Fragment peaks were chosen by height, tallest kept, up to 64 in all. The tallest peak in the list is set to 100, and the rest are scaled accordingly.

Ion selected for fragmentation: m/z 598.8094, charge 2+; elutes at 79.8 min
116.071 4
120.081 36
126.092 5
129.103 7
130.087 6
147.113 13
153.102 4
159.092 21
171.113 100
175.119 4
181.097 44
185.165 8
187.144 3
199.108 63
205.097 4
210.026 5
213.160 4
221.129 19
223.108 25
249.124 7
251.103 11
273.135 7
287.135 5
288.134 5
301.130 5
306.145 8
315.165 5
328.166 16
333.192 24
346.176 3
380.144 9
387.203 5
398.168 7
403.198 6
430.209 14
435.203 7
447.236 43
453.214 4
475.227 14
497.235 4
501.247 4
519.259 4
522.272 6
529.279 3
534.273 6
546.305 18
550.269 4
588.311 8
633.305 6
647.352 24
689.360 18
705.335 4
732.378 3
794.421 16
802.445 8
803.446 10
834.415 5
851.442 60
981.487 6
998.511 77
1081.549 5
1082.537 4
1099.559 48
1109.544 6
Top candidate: PTFGFTVNWK, probability 99%
PTMs: none
Monoisotopic mass: 1195.6026 Da
Share of listed intensity explained: 80%
Bond coverage: 9 of 9
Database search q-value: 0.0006
Protein: Avidin (AVD, P02701)
Location: 86-95
Protein's organism: Gallus gallus
Cleavage: one end was not made by the enzyme
Order taken from the database: none
What each peak is:
120.081: immonium F
129.103: y_1-H2O
130.087: y_1-NH3
147.113: y_1
159.092: immonium W
171.113: a_2
181.097: b_2-H2O
199.108: b_2
205.097: internal FG
221.129: internal TF-CO
249.124: internal TF
273.135: internal NW-CO
288.134: internal TFG-H2O
301.130: internal NW
306.145: internal TFG
315.165: internal TVN
328.166: b_3-H2O
333.192: y_2
346.176: b_3
403.198: b_4
430.209: y_3-NH3
447.236: y_3
453.214: internal TFGF
501.247: internal TVNW
522.272: a_5
529.279: y_4-NH3
546.305: y_4
550.269: b_5
633.305: b_6-H2O
647.352: y_5
732.378: b_7-H2O
794.421: y_6
834.415: y_7-NH3
851.442: y_7
981.487: y_8-NH3
998.511: y_8
1081.549: y_9-H2O
1082.537: y_9-NH3
1099.559: y_9

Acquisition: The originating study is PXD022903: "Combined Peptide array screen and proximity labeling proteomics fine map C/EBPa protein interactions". Material from Homo sapiens was analysed. Recorded for this sample: strain: NB4; material: cells; genotype: BirA* ligase only (control); extract: neutravidin pulldown of biotinylated proteins; method: BioID, label-free DDA, Q Exactive HF-X. Proteins were proteolysed with trypsin. Which fragmentation method? HCD.